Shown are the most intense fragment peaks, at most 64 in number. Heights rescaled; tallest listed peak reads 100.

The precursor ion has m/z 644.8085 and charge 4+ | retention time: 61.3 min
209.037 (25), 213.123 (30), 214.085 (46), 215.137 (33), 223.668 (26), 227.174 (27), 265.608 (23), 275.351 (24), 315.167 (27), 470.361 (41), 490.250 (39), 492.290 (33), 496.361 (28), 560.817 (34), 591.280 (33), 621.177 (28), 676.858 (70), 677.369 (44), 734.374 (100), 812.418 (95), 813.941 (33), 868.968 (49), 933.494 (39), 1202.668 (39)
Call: ADFM[Oxidation]ETELGVDTMHNRPILNTR, strong, 90%
Precursor error: -4.3 ppm | Share of listed intensity explained: 46% | Cleavages seen: 7 of 21 | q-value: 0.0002 | Protein match: Pup deamidase/depupylase (dop, A0A0K2G8D5) | Position in protein: 214-235 | Species: Nitrospira moscoviensis | Observed mass: 2575.205 Da | Order taken from the database: A1-T6, G9-V10, T12-M13, N15-R22
Labelled peaks: 734.37 -> y12^2; 812.42 -> y14^2; 676.86 -> y11^2; 868.97 -> y15^2; 933.49 -> y16^2; 560.82 -> y9^2; 492.29 -> y8^2; 227.17 -> int IL

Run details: This one is from Nitrospira moscoviensis. Sample conditions: run type: fraction series; strain: M-1; genome: NZ_CP011801.1; material: cells; medium: NOB mineral salts medium with nitrite; setting: membrane bioreactor, steady state; extract: soluble protein fraction, high pH reversed-phase fractionated; fraction: high pH fraction 5. The digestion used trypsin. Instrument: Q Exactive.